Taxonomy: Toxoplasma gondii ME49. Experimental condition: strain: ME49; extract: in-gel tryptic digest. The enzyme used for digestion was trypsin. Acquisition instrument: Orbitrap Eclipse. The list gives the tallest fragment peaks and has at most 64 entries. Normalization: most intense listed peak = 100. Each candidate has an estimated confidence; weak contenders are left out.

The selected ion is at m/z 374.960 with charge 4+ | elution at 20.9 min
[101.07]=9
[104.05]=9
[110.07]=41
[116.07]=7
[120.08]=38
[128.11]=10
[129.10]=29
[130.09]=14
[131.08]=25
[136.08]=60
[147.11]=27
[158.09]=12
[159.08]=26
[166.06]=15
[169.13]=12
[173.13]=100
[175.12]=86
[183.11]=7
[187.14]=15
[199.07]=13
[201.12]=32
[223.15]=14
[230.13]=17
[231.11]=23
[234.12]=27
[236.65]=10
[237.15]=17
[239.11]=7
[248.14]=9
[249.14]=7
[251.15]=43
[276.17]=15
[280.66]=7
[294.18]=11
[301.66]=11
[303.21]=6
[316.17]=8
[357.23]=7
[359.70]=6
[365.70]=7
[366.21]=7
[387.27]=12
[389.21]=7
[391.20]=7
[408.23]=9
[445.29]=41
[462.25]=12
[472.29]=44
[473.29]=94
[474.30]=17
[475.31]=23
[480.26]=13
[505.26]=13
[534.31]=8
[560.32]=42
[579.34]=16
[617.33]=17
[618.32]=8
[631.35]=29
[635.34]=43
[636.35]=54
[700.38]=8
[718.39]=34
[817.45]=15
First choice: SLLHTQVSADAAKR, probability 99%
Cleavages seen: 8 of 13
Source protein: Uncharacterized protein (TGME49_250820, A0A125YIE5)
Neutral mass: 1495.811 Da
Order not shown by the fragments: S1-L2, L3-Q6
Peak identities:
| m/z | ion |
|---|---|
| 175.12 | y1 |
| 303.21 | y2 |
| 445.29 | y4 |
| 560.32 | y5 |
| 280.66 | y5^2 |
| 631.35 | y6 |
| 718.39 | y7 |
| 359.70 | y7^2 |
| 817.45 | y8 |
| 201.12 | b2 |
| 158.09 | y1-17 |
| 357.23 | y3-17 |
| 700.38 | y7-18 |
| 183.11 | b2-18 |
| 173.13 | a2 |
| 480.26 | internal LHTQ |
| 101.07 | Q immonium |
| 110.07 | H immonium |